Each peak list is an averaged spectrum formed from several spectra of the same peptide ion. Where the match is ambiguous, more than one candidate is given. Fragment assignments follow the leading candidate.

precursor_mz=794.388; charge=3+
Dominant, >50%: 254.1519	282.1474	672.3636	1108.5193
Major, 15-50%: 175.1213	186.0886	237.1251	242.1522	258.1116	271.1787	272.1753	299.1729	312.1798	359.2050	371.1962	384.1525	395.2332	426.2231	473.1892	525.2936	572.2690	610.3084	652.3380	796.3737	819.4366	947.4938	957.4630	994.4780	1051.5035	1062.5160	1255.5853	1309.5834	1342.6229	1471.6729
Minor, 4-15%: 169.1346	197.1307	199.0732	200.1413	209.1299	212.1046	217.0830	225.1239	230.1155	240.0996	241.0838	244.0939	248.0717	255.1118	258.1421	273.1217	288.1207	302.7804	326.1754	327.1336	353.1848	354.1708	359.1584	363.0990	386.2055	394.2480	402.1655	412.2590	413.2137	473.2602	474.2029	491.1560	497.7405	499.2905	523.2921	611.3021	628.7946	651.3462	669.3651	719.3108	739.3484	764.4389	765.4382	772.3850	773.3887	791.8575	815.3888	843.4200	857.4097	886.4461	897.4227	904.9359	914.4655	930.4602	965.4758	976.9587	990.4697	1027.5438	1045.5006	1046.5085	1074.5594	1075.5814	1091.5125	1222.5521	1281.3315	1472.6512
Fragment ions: 175.1213 is y1 +R | 272.1753 is y2 +P | 359.2050 is y3 +S | 237.1251 is y4^2 +N | 610.3084 is y5 +H | 739.3484 is y6 +E | 796.3737 is y7 +G | 897.4227 is y8 +T | 994.4780 is y9 +P | 497.7405 is y9^2 | 1051.5035 is y10 +G | 1108.5193 is y11 +G | 1255.5853 is y12 +F | 1342.6229 is y13 +S | 1471.6729 is y14 +E | 186.0886 is b1 +[Carbamidomethyl]-Q | 299.1729 is b2 +L | 412.2590 is b3 +L | 669.3651 is b5 +QE | 1091.5125 is y11-17 | 791.8575 is y15-17^2 | 976.9587 is y18-17^2 | 282.1474 is b2-17 | 394.2480 is b3-18 | 395.2332 is b3-17 | 523.2921 is b4-17 | 651.3462 is b5-18 | 652.3380 is b5-17 | 764.4389 is b6-18 | 1046.5085 is b19-18^2 | 271.1787 is a2 | 199.0732 is internal-ES-18 | 212.1046 is internal-GGP | 217.0830 is internal-ES | 230.1155 is internal-QE-28 | 240.0996 is internal-QE-18 | 242.1522 is internal-LQ | 258.1116 is internal-QE | 288.1207 is internal-TGE | 353.1848 is internal-LQE-18 | 371.1962 is internal-LQE | 611.3021 is y5 isotope
Proposed sequence: [Carbamidomethyl]-QLLQELQESFGGPTGEHNSPR (confidence 99%)
PTMs: carbamidomethylation on the N-terminus | Monoisotopic mass: 2380.1408 Da | Protein: Chaperone protein DnaJ (dnaJ, P08622) | Taxon: Escherichia coli | Order taken from the database: Q4-E5, L6-Q7

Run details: Organism of origin: Escherichia coli. Fragmentation method: HCD.